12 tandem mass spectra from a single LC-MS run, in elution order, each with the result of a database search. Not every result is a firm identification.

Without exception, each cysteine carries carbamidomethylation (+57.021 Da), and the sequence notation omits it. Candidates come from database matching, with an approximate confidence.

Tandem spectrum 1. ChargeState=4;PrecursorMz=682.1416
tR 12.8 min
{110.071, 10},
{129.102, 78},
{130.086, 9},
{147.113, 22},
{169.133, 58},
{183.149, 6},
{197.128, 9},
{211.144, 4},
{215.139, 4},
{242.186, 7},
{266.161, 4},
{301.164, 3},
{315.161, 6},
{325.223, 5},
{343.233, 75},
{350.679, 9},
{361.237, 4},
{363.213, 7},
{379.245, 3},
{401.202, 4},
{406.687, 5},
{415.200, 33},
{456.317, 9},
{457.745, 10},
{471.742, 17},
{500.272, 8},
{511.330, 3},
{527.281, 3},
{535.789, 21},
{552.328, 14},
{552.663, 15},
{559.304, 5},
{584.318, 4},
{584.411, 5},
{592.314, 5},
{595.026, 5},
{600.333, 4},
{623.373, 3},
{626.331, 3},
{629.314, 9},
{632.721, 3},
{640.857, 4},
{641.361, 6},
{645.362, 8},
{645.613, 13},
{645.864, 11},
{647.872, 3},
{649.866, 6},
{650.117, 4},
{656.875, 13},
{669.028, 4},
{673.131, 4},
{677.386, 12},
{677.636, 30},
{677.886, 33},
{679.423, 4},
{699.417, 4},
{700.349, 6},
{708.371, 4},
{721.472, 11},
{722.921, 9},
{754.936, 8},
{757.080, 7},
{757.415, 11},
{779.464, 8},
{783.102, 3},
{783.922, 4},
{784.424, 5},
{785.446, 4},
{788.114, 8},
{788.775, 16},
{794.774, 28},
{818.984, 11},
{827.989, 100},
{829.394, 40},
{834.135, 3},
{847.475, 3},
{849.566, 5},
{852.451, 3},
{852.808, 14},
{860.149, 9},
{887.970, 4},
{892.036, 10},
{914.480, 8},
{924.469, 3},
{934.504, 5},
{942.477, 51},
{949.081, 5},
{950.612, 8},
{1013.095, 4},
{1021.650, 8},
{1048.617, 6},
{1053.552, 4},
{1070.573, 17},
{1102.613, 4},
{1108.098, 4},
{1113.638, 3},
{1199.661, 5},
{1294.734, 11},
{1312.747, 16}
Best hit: unassigned
Precursor neutral mass: 2724.537 Da

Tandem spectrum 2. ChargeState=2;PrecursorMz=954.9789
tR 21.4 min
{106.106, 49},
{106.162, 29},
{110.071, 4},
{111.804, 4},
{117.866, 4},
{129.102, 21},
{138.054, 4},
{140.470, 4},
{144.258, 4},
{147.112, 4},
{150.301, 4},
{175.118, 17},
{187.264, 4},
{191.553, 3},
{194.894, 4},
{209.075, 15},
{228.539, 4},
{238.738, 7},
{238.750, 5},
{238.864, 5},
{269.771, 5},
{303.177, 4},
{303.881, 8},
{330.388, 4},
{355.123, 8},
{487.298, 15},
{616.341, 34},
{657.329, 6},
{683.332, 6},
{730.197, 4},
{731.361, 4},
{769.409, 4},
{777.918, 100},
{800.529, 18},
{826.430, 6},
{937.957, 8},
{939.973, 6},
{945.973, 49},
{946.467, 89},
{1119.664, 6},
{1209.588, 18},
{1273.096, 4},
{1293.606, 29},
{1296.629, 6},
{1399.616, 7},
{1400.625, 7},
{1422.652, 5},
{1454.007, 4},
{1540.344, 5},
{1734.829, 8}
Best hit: [Gln->pyro-Glu]-QQDLKSPNQRDEIAGAR
ID confidence: 0.99
Backbone bonds with an ion: 8 of 16 | Protein match: Catenin alpha-3 (CTNNA3, Q9UI47) | Taxon: Homo sapiens | Precursor neutral mass: 1907.943 Da
Annotated peaks:
- 175.118: y1
- 303.177: y3
- 355.123: b3
- 487.298: y5
- 616.341: y6
- 657.329: y12++
- 683.332: b6
- 731.361: y7
- 769.409: y14-NH3++
- 777.918: y14++
- 826.430: y15-H2O++
- 945.973: prec-H2O++
- 946.467: prec-NH3++
- 1209.588: y11-NH3
- 1293.606: b11
- 1296.629: y12-NH3
- 1422.652: b12
- 1734.829: b16

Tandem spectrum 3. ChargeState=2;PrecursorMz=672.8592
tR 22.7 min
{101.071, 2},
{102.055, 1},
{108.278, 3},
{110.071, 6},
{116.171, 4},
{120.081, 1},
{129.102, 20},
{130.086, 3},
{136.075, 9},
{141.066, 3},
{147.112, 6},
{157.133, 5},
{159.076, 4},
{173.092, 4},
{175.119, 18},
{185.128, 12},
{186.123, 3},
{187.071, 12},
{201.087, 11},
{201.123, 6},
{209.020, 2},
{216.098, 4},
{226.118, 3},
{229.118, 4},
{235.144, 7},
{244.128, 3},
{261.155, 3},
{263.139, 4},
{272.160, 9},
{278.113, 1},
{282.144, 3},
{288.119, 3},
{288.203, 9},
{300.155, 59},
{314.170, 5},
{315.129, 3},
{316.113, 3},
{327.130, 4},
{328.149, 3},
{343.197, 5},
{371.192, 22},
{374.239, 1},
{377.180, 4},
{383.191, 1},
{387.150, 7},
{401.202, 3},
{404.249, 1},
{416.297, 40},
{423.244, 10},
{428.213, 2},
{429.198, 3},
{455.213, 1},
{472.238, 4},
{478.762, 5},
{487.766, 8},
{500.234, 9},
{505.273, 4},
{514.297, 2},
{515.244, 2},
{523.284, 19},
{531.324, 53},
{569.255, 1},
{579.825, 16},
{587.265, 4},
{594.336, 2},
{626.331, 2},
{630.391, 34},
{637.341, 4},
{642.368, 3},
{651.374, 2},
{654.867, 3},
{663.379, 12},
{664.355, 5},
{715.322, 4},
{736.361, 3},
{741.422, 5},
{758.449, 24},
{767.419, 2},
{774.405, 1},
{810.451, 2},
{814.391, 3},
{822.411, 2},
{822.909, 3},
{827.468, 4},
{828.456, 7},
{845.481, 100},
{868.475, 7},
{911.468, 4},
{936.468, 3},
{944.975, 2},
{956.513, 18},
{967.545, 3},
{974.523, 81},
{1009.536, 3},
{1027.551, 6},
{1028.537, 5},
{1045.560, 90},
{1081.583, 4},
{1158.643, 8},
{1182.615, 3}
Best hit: AEVAEALTKAEGR
ID confidence: 0.85
Backbone bonds with an ion: 6 of 12 | Protein match: Putative ciliary rootlet coiled-coil protein-like 2 protein (CROCCP3, Q8IVE0) | Taxon: Homo sapiens | Precursor neutral mass: 1343.704 Da
Annotated peaks:
- 102.055: immonium E
- 157.133: internal-AL-CO
- 159.076: internal-EG-CO
- 173.092: a2
- 175.119: y1
- 185.128: internal-AL
- 187.071: internal-EG
- 201.087: b2
- 201.123: internal-EV-CO
- 229.118: internal-EV
- 272.160: a3
- 282.144: b3-H2O
- 300.155: b3
- 314.170: internal-EAL
- 343.197: a4
- 371.192: b4
- 423.244: y8++
- 429.198: internal-EVAE
- 472.238: a5
- 478.762: y9-H2O++
- 487.766: y9++
- 500.234: b5
- 523.284: y10++
- 637.341: y12++
- 827.468: y8-H2O
- 828.456: y8-NH3
- 845.481: y8
- 956.513: y9-H2O
- 974.523: y9
- 1027.551: y10-H2O
- 1028.537: y10-NH3
- 1045.560: y10

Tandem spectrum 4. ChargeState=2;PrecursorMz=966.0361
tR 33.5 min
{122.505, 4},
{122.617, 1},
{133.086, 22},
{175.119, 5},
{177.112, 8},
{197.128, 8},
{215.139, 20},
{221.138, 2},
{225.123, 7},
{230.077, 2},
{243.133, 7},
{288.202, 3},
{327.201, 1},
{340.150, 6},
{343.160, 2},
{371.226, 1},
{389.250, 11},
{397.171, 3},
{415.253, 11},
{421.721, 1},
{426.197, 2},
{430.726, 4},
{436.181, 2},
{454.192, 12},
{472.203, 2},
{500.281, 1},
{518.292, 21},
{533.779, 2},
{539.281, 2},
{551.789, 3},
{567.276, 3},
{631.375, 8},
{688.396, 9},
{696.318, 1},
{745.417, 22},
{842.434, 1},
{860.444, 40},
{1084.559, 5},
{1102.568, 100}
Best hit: none found
Precursor neutral mass: 1930.058 Da

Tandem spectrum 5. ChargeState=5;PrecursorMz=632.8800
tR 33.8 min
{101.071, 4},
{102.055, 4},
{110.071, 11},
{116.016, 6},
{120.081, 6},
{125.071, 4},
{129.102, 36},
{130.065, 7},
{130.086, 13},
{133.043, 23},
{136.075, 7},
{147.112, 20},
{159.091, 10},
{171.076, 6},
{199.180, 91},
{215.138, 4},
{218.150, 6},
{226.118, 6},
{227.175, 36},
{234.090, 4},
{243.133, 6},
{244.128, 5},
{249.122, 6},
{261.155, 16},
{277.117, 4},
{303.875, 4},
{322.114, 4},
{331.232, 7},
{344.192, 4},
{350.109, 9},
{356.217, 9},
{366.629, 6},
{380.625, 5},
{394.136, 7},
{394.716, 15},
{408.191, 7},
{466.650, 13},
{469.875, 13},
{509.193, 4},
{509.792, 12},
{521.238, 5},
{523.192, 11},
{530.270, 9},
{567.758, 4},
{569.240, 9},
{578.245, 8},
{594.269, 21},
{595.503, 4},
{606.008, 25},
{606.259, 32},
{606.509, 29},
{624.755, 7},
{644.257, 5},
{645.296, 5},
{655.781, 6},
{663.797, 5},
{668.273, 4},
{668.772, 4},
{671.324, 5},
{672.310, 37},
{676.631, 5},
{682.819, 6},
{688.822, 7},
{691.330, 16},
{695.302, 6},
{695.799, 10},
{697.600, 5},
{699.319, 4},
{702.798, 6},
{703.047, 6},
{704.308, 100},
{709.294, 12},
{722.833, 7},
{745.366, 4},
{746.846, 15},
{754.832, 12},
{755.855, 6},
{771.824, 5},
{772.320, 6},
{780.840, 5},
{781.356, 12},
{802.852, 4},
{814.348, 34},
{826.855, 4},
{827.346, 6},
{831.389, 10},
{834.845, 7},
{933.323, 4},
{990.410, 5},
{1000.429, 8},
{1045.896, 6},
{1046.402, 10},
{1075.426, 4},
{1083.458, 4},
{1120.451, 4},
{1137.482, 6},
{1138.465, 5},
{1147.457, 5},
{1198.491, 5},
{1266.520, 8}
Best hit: LIEFYKHESCGQCTPCREGVDWM[Oxidation]NK
ID confidence: 0.99
Backbone bonds with an ion: 12 of 24 | Protein match: NADH dehydrogenase [ubiquinone] flavoprotein 1, mitochondrial (NDUFV1, P49821) | Taxon: Homo sapiens | Precursor neutral mass: 3159.364 Da
Annotated peaks:
- 101.071: immonium Q
- 102.055: immonium E
- 110.071: immonium H
- 120.081: immonium F
- 129.102: y1-H2O
- 130.086: y1-NH3
- 133.043: immonium C(cam)
- 136.075: immonium Y
- 147.112: y1
- 159.091: immonium W
- 199.180: a2
- 215.138: internal-IE-CO
- 227.175: b2
- 243.133: internal-IE
- 244.128: y2-NH3
- 249.122: internal-EF-CO
- 261.155: y2
- 277.117: internal-EF
- 344.192: y3-CH4SO
- 356.217: b3
- 408.191: y3
- 469.875: y11+++
- 530.270: y4-CH4SO
- 594.269: y4
- 645.296: b10-H2O++
- 655.781: y10++
- 672.310: y11-CH4SO++
- 682.819: b11++
- 695.302: y11-H2O++
- 695.799: y11-NH3++
- 699.319: internal-PCREGV
- 704.308: y11++
- 709.294: y5
- 722.833: y12-CH4SO++
- 746.846: b12++
- 754.832: y12++
- 802.852: y13-CH4SO++
- 826.855: b13++
- 834.845: y13++

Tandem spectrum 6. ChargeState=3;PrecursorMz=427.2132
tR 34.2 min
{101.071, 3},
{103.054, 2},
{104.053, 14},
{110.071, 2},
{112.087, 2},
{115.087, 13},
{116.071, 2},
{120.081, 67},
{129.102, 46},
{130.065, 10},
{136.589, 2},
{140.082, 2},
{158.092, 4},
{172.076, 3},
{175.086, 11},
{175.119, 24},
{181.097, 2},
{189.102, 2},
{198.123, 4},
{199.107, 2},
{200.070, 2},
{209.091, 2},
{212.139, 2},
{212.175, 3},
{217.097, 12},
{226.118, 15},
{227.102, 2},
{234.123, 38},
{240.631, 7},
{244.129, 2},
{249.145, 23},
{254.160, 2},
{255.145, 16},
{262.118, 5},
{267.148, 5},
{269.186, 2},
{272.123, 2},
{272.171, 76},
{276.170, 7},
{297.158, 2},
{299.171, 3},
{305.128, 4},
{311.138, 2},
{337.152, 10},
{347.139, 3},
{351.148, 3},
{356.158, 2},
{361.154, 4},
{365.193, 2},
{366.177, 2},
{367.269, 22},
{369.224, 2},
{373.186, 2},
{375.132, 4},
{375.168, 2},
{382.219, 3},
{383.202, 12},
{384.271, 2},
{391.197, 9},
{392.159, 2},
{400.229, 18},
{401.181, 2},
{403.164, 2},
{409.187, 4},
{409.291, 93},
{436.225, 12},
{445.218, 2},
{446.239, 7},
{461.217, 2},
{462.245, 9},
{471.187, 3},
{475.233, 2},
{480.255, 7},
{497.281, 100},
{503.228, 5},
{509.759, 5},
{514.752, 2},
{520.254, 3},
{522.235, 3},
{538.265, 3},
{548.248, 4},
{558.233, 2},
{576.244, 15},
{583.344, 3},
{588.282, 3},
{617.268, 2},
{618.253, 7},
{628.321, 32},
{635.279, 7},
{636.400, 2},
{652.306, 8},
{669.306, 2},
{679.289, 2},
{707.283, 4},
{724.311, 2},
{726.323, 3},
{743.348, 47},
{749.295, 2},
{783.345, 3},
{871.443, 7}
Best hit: NFFKDMPQPR
ID confidence: 0.99
Backbone bonds with an ion: 8 of 9 | Protein match: Enoyl-[acyl-carrier-protein] reductase, mitochondrial (MECR, Q9BV79) | Taxon: Homo sapiens | Precursor neutral mass: 1278.618 Da
Annotated peaks:
- 101.071: immonium Q
- 104.053: immonium M
- 112.087: immonium R-NH3
- 120.081: immonium F
- 136.589: y2++
- 158.092: y1-NH3
- 175.119: y1
- 198.123: internal-PQ-CO
- 226.118: internal-PQ
- 234.123: a2
- 240.631: y4-NH3++
- 244.129: internal-KD
- 249.145: y4++
- 254.160: y2-H2O
- 255.145: y2-NH3
- 262.118: b2
- 272.171: y2
- 276.170: internal-FK
- 375.168: internal-KDM
- 382.219: y3-H2O
- 383.202: y3-NH3
- 391.197: internal-FKD
- 392.159: b3-NH3
- 400.229: y3
- 409.187: b3
- 436.225: y7++
- 480.255: y4-NH3
- 497.281: y4
- 509.759: y8++
- 520.254: b4-NH3
- 522.235: internal-FKDM
- 538.265: internal-FFKD
- 628.321: y5
- 635.279: b5-NH3
- 652.306: b5
- 726.323: y6-NH3
- 743.348: y6
- 783.345: b6
- 871.443: y7

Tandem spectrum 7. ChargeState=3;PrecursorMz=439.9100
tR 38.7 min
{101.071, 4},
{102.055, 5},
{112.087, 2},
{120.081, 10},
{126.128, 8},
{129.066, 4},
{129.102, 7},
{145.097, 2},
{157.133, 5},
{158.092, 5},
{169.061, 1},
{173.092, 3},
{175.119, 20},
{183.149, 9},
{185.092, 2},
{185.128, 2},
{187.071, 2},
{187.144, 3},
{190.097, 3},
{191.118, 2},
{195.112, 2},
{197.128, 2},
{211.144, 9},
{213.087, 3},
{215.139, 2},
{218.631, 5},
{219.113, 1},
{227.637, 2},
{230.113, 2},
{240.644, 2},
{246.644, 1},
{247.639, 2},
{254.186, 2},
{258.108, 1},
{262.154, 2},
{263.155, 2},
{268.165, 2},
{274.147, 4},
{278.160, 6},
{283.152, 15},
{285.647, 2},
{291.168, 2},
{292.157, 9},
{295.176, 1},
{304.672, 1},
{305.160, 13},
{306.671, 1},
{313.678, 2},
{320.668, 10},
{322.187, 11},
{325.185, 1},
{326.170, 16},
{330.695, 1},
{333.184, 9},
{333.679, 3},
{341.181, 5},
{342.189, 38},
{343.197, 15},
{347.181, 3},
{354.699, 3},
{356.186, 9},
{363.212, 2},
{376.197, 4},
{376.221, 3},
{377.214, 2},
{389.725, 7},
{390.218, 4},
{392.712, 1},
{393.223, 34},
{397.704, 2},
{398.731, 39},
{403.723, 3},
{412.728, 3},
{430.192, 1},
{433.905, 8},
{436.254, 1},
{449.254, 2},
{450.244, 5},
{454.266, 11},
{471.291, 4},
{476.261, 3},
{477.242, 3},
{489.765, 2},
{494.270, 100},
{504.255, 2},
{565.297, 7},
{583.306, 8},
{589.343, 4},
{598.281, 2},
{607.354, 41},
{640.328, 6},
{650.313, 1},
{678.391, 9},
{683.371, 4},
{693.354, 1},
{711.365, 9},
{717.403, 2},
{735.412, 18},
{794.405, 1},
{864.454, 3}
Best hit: [Acetyl]-IPCRAALTFAR
ID confidence: 0.40
Precursor neutral mass: 1316.708 Da
Annotated peaks:
- 112.087: immonium R-NH3
- 120.081: immonium F
- 157.133: internal-AL-CO
- 158.092: y1-NH3
- 175.119: y1
- 185.128: internal-AL
- 187.144: internal-LT-CO
- 191.118: internal-FA-CO
- 197.128: internal-LT-H2O
- 215.139: internal-LT
- 219.113: internal-FA
- 247.639: y4++
- 295.176: y5-H2O++
- 320.668: b5++
- 330.695: y6-H2O++
- 347.181: b6-H2O++
- 356.186: b6++
- 376.197: y3-NH3
- 393.223: y3
- 403.723: b7-H2O++
- 412.728: b7++
- 433.905: prec-H2O+++
- 476.261: y4-H2O
- 477.242: y4-NH3
- 494.270: y4
- 589.343: y5-H2O
- 607.354: y5
- 640.328: b5
- 678.391: y6
- 693.354: b6-H2O
- 711.365: b6

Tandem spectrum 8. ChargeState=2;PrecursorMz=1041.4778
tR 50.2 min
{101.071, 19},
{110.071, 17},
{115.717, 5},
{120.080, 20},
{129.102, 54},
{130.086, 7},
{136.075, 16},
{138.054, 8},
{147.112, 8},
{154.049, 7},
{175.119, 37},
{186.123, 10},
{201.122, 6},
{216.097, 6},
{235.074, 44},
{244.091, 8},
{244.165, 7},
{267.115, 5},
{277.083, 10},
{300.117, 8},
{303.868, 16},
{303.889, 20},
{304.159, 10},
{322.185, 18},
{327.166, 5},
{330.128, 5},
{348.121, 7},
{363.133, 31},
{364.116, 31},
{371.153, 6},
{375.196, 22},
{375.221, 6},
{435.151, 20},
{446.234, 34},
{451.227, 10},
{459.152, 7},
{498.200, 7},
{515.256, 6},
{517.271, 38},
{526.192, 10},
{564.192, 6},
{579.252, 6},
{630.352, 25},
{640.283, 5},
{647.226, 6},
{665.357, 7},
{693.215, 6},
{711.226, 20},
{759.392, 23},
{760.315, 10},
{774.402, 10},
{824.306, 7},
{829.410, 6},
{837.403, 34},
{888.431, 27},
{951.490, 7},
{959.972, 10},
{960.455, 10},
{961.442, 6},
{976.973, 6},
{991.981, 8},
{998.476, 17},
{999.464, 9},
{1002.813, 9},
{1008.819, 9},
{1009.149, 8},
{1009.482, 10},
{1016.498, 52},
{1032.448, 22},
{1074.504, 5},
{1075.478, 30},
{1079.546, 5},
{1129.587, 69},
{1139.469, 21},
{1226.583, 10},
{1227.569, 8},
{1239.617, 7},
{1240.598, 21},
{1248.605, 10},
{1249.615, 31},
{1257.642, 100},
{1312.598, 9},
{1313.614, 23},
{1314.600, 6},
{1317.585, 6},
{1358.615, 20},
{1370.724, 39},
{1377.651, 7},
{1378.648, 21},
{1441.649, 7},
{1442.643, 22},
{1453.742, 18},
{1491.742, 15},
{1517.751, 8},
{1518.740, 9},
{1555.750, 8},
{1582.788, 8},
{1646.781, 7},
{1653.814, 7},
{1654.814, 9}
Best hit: unassigned
Precursor neutral mass: 2080.941 Da

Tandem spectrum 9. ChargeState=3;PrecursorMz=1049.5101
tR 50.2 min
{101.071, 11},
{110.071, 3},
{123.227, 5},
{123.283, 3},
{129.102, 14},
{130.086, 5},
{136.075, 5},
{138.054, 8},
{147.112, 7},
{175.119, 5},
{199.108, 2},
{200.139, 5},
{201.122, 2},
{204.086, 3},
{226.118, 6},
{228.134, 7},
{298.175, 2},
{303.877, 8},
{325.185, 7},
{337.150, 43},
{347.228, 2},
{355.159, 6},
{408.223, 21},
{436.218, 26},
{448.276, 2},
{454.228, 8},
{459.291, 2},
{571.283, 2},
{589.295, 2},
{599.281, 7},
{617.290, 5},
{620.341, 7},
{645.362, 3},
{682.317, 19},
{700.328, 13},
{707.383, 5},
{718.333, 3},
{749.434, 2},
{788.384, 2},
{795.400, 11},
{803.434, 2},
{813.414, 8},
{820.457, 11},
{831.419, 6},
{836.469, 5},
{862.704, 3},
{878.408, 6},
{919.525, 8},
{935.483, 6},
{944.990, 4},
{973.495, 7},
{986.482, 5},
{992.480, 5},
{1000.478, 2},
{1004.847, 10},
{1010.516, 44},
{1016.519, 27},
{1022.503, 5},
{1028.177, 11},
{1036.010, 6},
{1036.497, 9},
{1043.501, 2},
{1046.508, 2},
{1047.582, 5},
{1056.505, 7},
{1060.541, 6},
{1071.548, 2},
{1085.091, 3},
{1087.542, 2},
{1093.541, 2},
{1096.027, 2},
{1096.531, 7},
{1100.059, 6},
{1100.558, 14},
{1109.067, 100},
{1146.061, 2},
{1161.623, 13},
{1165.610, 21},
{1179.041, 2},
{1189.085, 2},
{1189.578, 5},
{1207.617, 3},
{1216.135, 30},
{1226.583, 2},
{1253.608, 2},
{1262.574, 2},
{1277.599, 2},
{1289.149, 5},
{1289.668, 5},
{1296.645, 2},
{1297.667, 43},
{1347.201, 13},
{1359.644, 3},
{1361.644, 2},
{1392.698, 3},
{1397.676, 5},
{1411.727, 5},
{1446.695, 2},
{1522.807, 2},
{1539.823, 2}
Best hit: unassigned
Precursor neutral mass: 3145.508 Da

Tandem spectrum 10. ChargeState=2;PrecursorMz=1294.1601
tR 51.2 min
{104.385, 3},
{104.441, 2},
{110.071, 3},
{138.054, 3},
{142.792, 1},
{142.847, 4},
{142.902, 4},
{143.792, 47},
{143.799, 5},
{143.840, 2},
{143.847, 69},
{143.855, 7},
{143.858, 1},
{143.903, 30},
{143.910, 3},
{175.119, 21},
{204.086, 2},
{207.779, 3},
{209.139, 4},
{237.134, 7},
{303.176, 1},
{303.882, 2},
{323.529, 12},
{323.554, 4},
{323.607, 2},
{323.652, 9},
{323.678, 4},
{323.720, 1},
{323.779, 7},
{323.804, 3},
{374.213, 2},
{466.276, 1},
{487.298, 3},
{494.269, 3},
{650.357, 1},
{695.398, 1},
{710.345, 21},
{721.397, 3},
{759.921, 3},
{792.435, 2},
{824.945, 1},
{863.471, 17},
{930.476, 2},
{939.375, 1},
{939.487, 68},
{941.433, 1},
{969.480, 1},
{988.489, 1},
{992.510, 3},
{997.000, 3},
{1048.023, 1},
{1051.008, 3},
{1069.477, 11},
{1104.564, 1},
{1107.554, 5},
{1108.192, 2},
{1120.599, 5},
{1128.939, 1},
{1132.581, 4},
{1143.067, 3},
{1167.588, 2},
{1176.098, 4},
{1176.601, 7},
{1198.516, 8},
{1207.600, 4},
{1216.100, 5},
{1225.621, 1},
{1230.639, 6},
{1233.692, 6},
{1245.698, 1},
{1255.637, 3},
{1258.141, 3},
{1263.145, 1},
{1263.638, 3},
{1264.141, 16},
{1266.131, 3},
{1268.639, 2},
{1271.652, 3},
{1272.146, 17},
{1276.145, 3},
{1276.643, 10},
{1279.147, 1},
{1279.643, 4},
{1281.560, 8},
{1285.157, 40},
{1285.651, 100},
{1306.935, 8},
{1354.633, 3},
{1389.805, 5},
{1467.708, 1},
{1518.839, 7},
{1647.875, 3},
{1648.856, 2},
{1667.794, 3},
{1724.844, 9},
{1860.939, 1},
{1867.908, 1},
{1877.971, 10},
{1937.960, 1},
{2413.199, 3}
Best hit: HVSGITDTEEERIKEAAAYIAQR
ID confidence: 0.99
Backbone bonds with an ion: 20 of 22 | Protein match: Myomesin-1 (MYOM1, P52179) | Taxon: Homo sapiens | Precursor neutral mass: 2586.306 Da
Annotated peaks:
- 110.071: immonium H
- 175.119: y1
- 209.139: a2
- 237.134: b2
- 303.176: y2
- 374.213: y3
- 466.276: a5
- 487.298: y4
- 494.269: b5
- 650.357: y5
- 695.398: y12++
- 710.345: b7
- 721.397: y6
- 759.921: y13++
- 792.435: y7
- 863.471: y8
- 930.476: y16-H2O++
- 939.487: y16++
- 969.480: b18++
- 988.489: y17-NH3++
- 992.510: y9
- 997.000: y17++
- 1051.008: b19++
- 1069.477: b10
- 1107.554: b20++
- 1120.599: y10
- 1132.581: y20++
- 1143.067: b21++
- 1167.588: y21-NH3++
- 1176.098: y21++
- 1176.601: y21++ M+1
- 1198.516: b11
- 1225.621: y22++
- 1233.692: y11
- 1285.157: prec-H2O++
- 1285.651: prec-NH3++
- 1354.633: b12
- 1389.805: y12
- 1467.708: b13
- 1518.839: y13
- 1647.875: y14
- 1724.844: b15
- 1860.939: y16-NH3
- 1877.971: y16
- 1937.960: b18
- 2413.199: b22

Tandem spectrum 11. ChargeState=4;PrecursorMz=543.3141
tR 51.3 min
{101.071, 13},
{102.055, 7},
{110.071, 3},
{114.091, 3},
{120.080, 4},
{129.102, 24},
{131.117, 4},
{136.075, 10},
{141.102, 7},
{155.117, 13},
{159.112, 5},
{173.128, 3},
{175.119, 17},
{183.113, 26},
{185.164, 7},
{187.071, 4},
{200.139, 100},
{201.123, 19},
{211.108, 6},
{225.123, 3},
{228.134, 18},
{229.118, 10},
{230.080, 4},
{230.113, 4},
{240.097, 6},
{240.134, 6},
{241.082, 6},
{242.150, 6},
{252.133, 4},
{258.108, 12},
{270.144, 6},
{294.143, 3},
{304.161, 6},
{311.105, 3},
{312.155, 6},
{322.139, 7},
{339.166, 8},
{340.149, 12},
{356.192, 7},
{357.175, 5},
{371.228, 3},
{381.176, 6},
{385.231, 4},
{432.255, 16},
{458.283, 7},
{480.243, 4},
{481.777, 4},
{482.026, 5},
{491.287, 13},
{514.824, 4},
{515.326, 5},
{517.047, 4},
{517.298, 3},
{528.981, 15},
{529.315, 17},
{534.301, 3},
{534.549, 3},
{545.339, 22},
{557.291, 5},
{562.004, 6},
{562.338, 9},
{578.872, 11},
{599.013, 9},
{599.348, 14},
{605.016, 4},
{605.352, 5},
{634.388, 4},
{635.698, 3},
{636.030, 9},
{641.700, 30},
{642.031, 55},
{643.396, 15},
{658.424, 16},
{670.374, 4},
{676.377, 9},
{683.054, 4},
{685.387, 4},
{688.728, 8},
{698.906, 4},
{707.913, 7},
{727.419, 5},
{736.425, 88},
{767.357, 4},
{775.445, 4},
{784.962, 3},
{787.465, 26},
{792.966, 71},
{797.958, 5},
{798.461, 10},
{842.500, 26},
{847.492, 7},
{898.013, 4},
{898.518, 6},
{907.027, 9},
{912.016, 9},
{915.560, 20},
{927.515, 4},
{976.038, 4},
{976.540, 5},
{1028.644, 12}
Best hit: none found
Precursor neutral mass: 2169.227 Da

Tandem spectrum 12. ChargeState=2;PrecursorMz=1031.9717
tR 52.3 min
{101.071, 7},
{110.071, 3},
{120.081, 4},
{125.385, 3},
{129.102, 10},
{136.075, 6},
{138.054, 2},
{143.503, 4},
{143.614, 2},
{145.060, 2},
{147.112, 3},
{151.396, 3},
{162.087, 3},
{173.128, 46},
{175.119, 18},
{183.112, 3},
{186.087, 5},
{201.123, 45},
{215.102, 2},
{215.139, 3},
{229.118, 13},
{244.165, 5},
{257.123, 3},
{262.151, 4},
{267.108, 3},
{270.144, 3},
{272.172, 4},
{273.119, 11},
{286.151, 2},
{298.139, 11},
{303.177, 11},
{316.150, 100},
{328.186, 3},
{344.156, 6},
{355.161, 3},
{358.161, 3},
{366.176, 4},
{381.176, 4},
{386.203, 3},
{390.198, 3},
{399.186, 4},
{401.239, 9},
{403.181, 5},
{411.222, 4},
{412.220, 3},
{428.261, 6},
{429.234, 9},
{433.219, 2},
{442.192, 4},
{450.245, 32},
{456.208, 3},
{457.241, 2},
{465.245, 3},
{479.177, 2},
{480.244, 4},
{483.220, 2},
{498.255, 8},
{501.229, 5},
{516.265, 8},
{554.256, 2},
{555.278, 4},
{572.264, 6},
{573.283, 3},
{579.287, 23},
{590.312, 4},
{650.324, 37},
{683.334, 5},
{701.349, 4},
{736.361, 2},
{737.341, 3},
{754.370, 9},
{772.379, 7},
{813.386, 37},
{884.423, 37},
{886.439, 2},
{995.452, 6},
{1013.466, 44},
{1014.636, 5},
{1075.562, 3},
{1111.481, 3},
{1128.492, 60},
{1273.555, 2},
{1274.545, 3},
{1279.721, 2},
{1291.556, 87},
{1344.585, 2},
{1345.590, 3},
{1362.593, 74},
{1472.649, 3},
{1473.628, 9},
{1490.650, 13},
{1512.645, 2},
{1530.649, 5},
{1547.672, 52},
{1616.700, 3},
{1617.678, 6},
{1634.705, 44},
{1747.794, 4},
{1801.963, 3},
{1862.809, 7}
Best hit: TVDLSGQAYDEAYAEFQR
ID confidence: 0.99
Backbone bonds with an ion: 16 of 17 | Protein match: Myomesin-1 (MYOM1, P52179) | Taxon: Homo sapiens | Precursor neutral mass: 2061.929 Da
Annotated peaks:
- 101.071: immonium Q
- 120.081: immonium F
- 136.075: immonium Y
- 145.060: internal-SG
- 173.128: a2
- 175.119: y1
- 183.112: b2-H2O
- 186.087: internal-GQ
- 201.123: b2
- 215.102: internal-VD
- 229.118: internal-DL
- 257.123: internal-GQA
- 273.119: internal-SGQ
- 286.151: y2-NH3
- 298.139: b3-H2O
- 303.177: y2
- 316.150: b3
- 328.186: internal-VDL
- 344.156: internal-SGQA
- 386.203: internal-LSGQ
- 401.239: a4
- 411.222: b4-H2O
- 429.234: b4
- 433.219: y3-NH3
- 450.245: y3
- 479.177: internal-AYDE
- 498.255: b5-H2O
- 516.265: b5
- 555.278: b6-H2O
- 573.283: b6
- 579.287: y4
- 650.324: y5
- 683.334: b7-H2O
- 701.349: b7
- 754.370: b8-H2O
- 772.379: b8
- 813.386: y6
- 884.423: y7
- 995.452: y8-H2O
- 1013.466: y8
- 1128.492: y9
- 1273.555: y10-H2O
- 1291.556: y10
- 1344.585: y11-H2O
- 1345.590: y11-H2O M+1
- 1362.593: y11
- 1472.649: y12-H2O
- 1473.628: y12-NH3
- 1490.650: y12
- 1530.649: y13-NH3
- 1547.672: y13
- 1616.700: y14-H2O
- 1617.678: y14-NH3
- 1634.705: y14
- 1747.794: y15
- 1862.809: y16

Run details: The sample derives from Homo sapiens. Conditions of this sample: material: right atrium biopsy; clinical group: mitral valve regurgitation; fraction: 3. The peptides come from proteins digested with trypsin. These are HCD spectra acquired on Q Exactive.